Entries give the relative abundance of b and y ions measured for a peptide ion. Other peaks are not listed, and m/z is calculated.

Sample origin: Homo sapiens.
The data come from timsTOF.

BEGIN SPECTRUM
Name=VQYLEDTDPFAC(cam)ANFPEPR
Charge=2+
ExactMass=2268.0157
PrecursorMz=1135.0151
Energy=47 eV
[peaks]
272.172: 981 (y2);
391.198: 999 (b3);
498.267: 540 (y4);
633.324: 540 (b5);
645.336: 936 (y5);
748.351: 423 (b6);
964.426: 468 (b8);
1061.483: 288 (y9);
1208.552: 540 (y10);
1305.604: 522 (y11)
END SPECTRUM

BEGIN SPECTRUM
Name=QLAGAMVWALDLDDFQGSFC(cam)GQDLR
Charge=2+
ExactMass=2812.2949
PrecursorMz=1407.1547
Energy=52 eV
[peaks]
288.203: 999 (y2);
588.310: 658 (y5);
748.341: 726 (y6);
857.434: 376 (b8);
1041.555: 658 (b10);
1269.666: 606 (b12);
1429.616: 290 (y12)
END SPECTRUM

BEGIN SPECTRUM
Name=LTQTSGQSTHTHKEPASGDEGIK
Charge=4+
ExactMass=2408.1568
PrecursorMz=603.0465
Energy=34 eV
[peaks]
343.198: 295 (b3);
388.693: 312 (y8++);
437.219: 377 (y9++);
446.261: 312 (y4);
521.252: 269 (b10++);
561.288: 257 (y5);
618.309: 184 (y6);
634.318: 447 (y12++);
704.352: 120 (b13++);
705.341: 999 (y7);
716.357: 190 (b7);
753.371: 280 (y14++);
776.378: 202 (y8);
803.389: 400 (b8);
803.895: 263 (y15++);
847.411: 199 (y16++);
873.431: 611 (y9);
911.440: 321 (y17++);
939.951: 245 (y18++);
983.467: 374 (y19++);
1002.474: 96 (y10);
1033.990: 263 (y20++);
1041.496: 199 (b10);
1075.491: 245 (b21++)
END SPECTRUM

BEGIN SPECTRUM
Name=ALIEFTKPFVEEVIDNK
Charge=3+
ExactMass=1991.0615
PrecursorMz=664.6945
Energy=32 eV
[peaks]
261.156: 557 (y2);
298.213: 427 (b3);
376.183: 397 (y3);
427.255: 640 (b4);
473.248: 976 (y8++);
489.267: 557 (y4);
573.832: 717 (b10++);
588.335: 541 (y5);
659.356: 648 (y11++);
709.880: 892 (y12++);
717.378: 351 (y6);
783.414: 999 (y13++);
846.420: 732 (y7);
847.935: 336 (y14++);
900.519: 465 (b8);
904.477: 747 (y15++);
1092.557: 259 (y9);
1189.610: 519 (y10);
1275.698: 297 (b11)
END SPECTRUM

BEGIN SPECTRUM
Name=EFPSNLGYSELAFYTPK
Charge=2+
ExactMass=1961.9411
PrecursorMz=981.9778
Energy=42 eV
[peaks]
244.166: 735 (y2);
345.213: 311 (y3);
508.277: 320 (y4);
655.345: 744 (y5);
688.330: 584 (b6);
726.382: 528 (y6);
745.352: 584 (b7);
839.466: 763 (y7);
908.415: 688 (b8);
968.509: 434 (y8);
995.447: 509 (b9);
1055.541: 339 (y9);
1124.490: 415 (b10);
1218.604: 302 (y10);
1275.626: 999 (y11);
1388.710: 537 (y12);
1502.753: 358 (y13);
1589.785: 330 (y14)
END SPECTRUM

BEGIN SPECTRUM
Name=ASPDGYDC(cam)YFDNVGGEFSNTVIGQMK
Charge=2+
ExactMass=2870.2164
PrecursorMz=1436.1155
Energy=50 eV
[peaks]
278.153: 999 (y2);
463.233: 344 (y4);
675.386: 422 (y6);
706.268: 431 (b7);
776.433: 517 (y7);
890.476: 301 (y8);
1253.620: 517 (y11);
1367.662: 362 (y13)
END SPECTRUM

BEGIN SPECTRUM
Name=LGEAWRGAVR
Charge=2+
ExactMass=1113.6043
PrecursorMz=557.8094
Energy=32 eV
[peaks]
300.155: 157 (b3);
345.224: 149 (y3);
371.193: 282 (b4);
402.246: 339 (y4);
557.272: 114 (b5);
558.347: 999 (y5);
713.373: 125 (b6);
744.426: 176 (y6);
841.432: 149 (b8);
940.500: 206 (b9);
944.506: 109 (y8);
1001.528: 410 (y9)
END SPECTRUM

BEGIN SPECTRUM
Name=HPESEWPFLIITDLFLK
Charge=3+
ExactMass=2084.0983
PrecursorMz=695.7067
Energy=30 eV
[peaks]
407.265: 194 (y3);
432.188: 270 (b7++);
520.349: 488 (y4);
562.264: 217 (b9++);
618.806: 611 (b10++);
635.376: 552 (y5);
660.402: 441 (y11++);
736.424: 441 (y6);
766.315: 723 (b6);
849.508: 423 (y7);
962.592: 317 (y8);
1010.437: 999 (b8);
1075.676: 482 (y9);
1123.521: 306 (b9);
1222.745: 435 (y10);
1319.797: 341 (y11)
END SPECTRUM

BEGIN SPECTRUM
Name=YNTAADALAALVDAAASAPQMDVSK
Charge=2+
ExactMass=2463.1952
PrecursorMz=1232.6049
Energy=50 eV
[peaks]
333.213: 507 (y3);
448.240: 476 (y4);
579.281: 429 (y5);
636.262: 382 (b6);
707.299: 702 (b7);
707.339: 390 (y6);
804.392: 796 (y7);
820.384: 765 (b8);
875.429: 999 (y8);
891.421: 453 (b9);
962.458: 484 (b10);
962.461: 226 (y9);
1033.498: 437 (y10);
1104.535: 554 (y11);
1174.610: 320 (b12);
1360.674: 180 (b14);
1389.668: 788 (y14);
1431.711: 421 (b15);
1502.752: 539 (y15);
1573.789: 343 (y16);
1644.826: 234 (y17)
END SPECTRUM

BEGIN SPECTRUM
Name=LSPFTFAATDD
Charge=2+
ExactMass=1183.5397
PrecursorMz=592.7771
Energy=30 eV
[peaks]
421.157: 999 (y4);
492.194: 385 (y5);
546.292: 798 (b5);
639.262: 806 (y6);
740.310: 275 (y7);
764.398: 532 (b7);
835.435: 321 (b8);
887.378: 999 (y8);
984.431: 522 (y9)
END SPECTRUM